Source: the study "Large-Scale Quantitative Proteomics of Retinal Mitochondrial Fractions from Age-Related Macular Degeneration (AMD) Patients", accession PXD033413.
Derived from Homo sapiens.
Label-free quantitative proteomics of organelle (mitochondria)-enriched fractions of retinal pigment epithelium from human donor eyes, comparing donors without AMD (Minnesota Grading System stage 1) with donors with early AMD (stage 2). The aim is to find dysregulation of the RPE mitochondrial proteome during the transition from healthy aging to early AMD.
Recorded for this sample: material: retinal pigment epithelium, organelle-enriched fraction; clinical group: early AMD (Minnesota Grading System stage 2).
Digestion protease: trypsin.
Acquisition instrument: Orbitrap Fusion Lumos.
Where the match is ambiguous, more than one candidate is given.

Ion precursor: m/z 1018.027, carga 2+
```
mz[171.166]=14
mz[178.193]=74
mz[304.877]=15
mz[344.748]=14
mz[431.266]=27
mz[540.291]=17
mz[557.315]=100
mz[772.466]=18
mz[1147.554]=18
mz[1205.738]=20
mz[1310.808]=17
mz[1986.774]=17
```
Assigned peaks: 431.266 b4 | 540.291 y4-NH3 | 557.315 y4 | 772.466 b7
Possible identities:
1) FVLALLDLFDSEDPRER | 60%